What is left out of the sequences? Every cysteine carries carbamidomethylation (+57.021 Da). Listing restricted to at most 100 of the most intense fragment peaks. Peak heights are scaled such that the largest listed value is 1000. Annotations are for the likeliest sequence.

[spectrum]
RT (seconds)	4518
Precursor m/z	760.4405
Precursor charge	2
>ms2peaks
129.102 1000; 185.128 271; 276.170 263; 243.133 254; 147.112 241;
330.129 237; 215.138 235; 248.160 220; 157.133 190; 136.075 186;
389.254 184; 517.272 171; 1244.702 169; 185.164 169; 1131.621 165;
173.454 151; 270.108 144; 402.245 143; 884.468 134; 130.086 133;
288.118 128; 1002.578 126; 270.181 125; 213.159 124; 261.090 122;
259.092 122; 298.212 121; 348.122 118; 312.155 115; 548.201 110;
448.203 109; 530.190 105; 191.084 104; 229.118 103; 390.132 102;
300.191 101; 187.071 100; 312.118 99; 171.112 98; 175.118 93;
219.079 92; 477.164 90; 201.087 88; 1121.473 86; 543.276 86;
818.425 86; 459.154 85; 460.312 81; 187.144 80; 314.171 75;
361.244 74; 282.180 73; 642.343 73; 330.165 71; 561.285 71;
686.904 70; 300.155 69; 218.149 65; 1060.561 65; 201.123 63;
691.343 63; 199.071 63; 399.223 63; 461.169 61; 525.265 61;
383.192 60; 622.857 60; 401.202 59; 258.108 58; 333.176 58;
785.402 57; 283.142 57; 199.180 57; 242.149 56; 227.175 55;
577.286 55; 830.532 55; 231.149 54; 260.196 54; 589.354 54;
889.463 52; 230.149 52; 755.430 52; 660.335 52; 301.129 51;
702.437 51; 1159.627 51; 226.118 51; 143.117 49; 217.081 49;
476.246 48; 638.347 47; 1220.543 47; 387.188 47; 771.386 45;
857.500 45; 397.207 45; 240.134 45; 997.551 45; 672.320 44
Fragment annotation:
147.112	y(1)
248.160	y(2)
361.244	y(3)
460.312	y(4)
589.354	y(5)
702.437	y(6)
830.532	y(7)
1002.578	y(9)
1131.621	y(10)
1244.702	y(11)
622.857	y(11)++
686.904	y(12)++
276.170	b(2)
389.254	b(3)
1060.561	b(9)
1159.627	b(10)
129.102	y(1)-H2O
130.086	y(1)-NH3
230.149	y(2)-H2O
300.155	int(IEG)
Best candidate: FKIEGDKLEVLTK
Probability correct: 0.99
Modifications: none; Formula: C70H118N16O21; Calculated monoisotopic mass: 1518.8657 Da; Error: +0.5 ppm; Intensity explained: 30%; Backbone bonds with an ion: 11 of 12; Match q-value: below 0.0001; From protein: UDP-N-acetylglucosamine 1-carboxyvinyltransferase (murA, Q8RIQ1); Residues: 276-288

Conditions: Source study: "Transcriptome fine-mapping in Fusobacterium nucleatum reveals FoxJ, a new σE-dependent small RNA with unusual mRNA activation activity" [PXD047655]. This sample is of Fusobacterium nucleatum subsp. nucleatum ATCC 23726 origin. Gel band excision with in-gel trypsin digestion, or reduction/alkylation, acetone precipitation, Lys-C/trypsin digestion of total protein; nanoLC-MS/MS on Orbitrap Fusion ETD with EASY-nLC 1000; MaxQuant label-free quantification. Recorded for this sample: strain: ATCC 23726; material: cells; genome: NZ_CP028109.1. Digestion enzyme: trypsin. Mass spectrometer: Orbitrap Fusion. Fragmentation method: HCD.